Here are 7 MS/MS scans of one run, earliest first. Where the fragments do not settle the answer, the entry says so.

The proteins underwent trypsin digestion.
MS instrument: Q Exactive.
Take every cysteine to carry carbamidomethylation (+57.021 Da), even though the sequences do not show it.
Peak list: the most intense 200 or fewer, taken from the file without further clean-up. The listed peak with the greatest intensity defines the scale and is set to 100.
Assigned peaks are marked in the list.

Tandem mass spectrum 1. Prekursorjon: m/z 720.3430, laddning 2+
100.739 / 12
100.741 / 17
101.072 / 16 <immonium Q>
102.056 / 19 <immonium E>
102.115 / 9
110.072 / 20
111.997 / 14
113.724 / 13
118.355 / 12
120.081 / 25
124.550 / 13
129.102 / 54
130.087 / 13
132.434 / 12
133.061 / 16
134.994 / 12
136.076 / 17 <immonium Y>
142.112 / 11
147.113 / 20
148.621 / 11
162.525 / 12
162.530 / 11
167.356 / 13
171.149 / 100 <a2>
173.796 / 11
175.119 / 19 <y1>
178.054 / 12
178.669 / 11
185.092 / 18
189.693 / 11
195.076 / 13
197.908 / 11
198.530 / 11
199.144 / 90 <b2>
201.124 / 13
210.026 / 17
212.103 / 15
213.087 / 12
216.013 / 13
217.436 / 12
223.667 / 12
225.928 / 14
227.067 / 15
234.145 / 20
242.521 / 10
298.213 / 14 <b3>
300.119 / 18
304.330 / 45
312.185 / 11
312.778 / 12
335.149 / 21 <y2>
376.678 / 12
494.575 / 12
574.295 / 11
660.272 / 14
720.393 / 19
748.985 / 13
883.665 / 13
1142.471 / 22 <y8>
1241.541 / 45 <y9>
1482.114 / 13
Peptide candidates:
1. VVVENCQYICR (prob. 45%)
Measured neutral mass: 1438.671 Da

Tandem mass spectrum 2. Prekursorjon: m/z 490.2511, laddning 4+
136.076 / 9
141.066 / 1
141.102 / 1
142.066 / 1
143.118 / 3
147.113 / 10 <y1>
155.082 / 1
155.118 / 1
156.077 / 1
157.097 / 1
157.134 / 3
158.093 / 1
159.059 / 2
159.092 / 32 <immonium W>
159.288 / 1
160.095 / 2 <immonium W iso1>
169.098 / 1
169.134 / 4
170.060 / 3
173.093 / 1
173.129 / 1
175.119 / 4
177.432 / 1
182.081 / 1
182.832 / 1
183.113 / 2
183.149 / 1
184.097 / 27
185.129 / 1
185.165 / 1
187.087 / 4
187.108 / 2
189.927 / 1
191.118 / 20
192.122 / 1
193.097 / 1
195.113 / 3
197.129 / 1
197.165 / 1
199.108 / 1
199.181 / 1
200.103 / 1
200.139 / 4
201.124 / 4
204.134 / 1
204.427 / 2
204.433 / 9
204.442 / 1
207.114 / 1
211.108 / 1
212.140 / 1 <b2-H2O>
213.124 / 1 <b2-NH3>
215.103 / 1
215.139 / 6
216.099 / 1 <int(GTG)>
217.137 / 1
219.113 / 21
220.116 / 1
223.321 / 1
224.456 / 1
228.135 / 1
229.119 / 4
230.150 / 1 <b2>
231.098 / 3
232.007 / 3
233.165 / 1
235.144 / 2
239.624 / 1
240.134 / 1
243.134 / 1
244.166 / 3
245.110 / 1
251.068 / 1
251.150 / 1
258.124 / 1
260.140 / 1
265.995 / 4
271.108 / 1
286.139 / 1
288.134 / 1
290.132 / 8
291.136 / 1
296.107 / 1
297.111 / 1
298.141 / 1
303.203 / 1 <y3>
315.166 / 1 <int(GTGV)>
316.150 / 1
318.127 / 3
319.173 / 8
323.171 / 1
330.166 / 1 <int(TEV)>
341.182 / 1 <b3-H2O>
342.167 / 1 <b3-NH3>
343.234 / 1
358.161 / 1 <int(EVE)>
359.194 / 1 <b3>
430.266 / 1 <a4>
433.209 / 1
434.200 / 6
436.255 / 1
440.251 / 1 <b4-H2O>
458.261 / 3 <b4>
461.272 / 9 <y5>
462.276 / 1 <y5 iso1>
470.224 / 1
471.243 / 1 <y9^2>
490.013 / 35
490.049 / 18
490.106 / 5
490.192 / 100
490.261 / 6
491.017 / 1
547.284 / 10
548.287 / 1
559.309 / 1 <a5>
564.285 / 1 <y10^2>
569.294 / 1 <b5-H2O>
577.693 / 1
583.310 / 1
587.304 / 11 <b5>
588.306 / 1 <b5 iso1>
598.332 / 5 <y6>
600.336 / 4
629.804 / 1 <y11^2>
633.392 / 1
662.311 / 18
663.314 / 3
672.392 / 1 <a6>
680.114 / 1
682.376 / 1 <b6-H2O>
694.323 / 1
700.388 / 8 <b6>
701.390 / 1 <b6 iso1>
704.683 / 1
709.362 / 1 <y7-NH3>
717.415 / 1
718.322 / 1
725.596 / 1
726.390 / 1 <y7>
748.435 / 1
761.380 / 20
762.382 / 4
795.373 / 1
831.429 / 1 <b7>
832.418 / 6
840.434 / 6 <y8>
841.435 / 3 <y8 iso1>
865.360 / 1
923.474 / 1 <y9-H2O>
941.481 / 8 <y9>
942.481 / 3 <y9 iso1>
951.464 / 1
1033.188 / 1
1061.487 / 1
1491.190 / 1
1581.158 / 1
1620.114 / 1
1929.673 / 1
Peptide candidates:
1. KTEVEIMWTNQHGTGVK (prob. 99%)
Modified residues: none | Formula: C85H136N24O27S | Share of listed intensity explained: 21% | Backbone bonds with an ion: 13 of 16 | Measured neutral mass: 1956.975 Da

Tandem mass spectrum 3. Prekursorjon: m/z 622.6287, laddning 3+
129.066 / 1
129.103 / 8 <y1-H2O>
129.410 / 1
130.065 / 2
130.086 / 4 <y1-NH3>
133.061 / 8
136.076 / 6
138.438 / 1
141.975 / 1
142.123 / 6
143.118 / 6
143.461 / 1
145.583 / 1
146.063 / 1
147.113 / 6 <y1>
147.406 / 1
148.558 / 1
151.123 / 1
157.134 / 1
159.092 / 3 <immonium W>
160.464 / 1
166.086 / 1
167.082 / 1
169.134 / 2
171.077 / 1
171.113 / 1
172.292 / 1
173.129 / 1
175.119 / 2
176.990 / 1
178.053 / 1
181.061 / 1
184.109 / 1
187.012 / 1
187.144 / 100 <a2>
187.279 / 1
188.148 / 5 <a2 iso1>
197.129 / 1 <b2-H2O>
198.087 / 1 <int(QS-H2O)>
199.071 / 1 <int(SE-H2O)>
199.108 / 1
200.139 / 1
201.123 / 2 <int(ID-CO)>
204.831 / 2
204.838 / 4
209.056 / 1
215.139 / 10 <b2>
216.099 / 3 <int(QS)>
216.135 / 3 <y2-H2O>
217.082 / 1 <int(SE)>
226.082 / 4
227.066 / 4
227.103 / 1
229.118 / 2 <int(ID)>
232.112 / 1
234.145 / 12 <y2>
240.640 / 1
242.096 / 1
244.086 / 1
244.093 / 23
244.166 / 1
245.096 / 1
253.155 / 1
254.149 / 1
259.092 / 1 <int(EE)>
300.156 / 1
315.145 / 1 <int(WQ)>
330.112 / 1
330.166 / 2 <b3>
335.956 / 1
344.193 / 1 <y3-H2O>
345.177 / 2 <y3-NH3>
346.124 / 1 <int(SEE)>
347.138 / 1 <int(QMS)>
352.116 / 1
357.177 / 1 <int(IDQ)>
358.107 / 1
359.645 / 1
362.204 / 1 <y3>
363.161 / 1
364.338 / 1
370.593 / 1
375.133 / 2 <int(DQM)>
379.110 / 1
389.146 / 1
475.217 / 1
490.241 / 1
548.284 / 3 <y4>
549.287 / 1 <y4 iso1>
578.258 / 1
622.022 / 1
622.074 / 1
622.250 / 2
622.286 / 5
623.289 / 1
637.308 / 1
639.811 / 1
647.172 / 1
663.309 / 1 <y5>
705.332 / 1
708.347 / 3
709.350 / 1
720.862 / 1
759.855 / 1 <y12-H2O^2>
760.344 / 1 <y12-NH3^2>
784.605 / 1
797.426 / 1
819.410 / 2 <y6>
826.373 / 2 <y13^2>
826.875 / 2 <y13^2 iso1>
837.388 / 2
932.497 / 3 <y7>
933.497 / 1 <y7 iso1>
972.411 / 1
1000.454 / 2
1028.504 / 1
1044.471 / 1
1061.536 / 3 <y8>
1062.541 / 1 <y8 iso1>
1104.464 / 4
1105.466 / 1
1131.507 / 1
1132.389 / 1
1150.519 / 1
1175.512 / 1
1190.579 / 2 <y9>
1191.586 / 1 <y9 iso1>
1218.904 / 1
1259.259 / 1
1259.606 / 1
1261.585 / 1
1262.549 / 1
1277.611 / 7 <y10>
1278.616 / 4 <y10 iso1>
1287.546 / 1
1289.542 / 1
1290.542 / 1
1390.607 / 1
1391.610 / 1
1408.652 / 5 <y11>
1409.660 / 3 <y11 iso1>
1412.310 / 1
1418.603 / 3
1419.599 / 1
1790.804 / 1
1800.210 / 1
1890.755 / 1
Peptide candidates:
1. TIDQMSEEIRDWQSK (prob. 99%)
Modified residues: none | Formula: C78H124N22O29S | Share of listed intensity explained: 60% | Backbone bonds with an ion: 13 of 14 | Measured neutral mass: 1864.864 Da
Another precursor seems to contribute: ENYEAFWER [z=2] - y1 175.119, b2 244.093, y3 490.241, y4 637.308, y5 708.347, y6 837.388, y7 1000.454

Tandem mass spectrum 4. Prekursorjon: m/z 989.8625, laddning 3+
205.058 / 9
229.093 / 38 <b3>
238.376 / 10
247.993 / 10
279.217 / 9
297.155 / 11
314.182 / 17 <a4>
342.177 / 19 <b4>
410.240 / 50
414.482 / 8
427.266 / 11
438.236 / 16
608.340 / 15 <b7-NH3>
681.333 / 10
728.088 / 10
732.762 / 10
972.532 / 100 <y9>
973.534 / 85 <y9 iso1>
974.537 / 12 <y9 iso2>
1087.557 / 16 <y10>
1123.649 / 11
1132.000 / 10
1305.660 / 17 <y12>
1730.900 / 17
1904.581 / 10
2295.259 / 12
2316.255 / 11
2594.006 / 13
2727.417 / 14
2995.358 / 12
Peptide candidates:
1. GGNLLGLGSNLNKPVEVFADPMTNLLAGR (prob. 60%)
Measured neutral mass: 2966.566 Da

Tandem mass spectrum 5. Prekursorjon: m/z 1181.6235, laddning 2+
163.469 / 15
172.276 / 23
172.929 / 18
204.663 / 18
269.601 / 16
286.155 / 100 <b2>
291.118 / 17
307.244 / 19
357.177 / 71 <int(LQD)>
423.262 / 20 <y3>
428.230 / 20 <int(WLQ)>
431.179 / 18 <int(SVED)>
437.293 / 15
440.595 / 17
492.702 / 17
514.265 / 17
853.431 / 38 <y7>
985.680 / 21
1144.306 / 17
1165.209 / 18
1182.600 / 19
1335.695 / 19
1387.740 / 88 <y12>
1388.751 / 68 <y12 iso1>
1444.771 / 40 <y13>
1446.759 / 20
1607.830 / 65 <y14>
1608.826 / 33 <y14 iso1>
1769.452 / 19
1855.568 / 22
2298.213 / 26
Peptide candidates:
1. VWLQDIYGPPNIISVEDYLK (prob. 90%)
Modified residues: none | Formula: C112H168N24O32 | Share of listed intensity explained: 60% | Backbone bonds with an ion: 6 of 19 | Measured neutral mass: 2361.232 Da

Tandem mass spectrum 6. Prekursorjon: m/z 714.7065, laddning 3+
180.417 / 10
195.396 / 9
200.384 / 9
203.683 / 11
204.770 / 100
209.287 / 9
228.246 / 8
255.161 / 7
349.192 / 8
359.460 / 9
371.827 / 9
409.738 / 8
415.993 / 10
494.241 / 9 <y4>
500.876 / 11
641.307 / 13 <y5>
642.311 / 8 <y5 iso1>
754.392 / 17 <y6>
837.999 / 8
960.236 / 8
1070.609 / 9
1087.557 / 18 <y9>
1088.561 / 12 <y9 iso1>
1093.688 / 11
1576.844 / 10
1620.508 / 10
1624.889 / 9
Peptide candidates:
1. DRQEALQTLFSVIFSMTR (prob. 60%)
Measured neutral mass: 2141.098 Da

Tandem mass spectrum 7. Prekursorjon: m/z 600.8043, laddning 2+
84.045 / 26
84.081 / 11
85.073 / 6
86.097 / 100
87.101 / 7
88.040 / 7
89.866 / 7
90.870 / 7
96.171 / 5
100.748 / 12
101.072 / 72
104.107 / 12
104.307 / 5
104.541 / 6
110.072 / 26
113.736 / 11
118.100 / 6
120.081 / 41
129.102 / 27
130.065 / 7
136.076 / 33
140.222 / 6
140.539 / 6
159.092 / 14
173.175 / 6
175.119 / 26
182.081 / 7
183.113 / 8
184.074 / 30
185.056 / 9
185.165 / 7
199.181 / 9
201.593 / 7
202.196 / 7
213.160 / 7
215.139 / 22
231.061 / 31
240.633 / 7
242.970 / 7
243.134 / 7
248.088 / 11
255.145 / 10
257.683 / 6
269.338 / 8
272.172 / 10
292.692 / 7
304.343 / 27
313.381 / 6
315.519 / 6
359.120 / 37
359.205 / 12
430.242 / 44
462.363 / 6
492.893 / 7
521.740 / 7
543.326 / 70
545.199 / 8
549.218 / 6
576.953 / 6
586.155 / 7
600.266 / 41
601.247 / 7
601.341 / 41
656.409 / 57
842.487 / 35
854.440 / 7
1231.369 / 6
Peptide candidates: unidentified
Measured neutral mass: 1199.594 Da